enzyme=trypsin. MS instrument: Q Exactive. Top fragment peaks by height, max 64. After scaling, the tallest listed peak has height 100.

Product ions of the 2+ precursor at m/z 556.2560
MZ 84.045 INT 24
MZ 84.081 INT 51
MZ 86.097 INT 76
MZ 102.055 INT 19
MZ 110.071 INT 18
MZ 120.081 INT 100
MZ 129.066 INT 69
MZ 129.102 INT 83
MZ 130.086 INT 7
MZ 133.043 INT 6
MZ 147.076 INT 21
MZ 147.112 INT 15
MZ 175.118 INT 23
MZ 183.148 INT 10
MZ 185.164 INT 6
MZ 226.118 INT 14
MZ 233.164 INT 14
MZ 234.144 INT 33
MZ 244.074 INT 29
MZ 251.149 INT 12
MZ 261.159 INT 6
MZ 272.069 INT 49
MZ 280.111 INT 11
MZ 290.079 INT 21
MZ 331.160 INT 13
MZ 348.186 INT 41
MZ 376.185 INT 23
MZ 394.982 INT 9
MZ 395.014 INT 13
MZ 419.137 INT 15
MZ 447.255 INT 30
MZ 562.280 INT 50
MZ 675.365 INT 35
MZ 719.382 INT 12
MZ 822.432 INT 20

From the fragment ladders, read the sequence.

The precursor at m/z 556.2560, charge 2+, has a neutral mass of 1110.497 Da.

y series from the C-terminal end, starting value H2O + H+ (19.018):
y1 147.112: +128.094 = K
y2 234.144: +87.032 = S
y3 348.186: +114.042 = N
y4 447.255: +99.069 = V
y5 562.280: +115.025 = D
y6 675.365: +113.085 = L/I
y7 822.432: +147.067 = F
End of the y ladder to MH+: 289.07 = a gap (could be C(+57.02) + E, in either order)

Putting the steps together: [289.07]FLDVNSK. This is not a full sequence. Any L could be I.

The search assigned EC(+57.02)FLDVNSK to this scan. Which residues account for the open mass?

289.07: EC(+57.02), 289.073 by calculation
The whole peptide comes to 1110.502 Da, against 1110.497 measured.

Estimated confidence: 0.99
Annotation: y1 at 147.112 | y2 at 234.144 | y3 at 348.186 | y4 at 447.255 | y5 at 562.280 | y6 at 675.365 | y7 at 822.432 | b2 at 290.079 | y1-H2O at 129.102 | y1-NH3 at 130.086 | y3-NH3 at 331.160 | b2-H2O at 272.069 | b3-H2O at 419.137 | a1 at 102.055 | int(FL-CO) at 233.164 | int(FL) at 261.159 | int(FLD) at 376.185 | Imm-E-H2O at 84.045 | Imm-K-NH3 at 84.081 | Imm-L/I at 86.097 | Imm-F at 120.081 | Imm-C(cam) at 133.043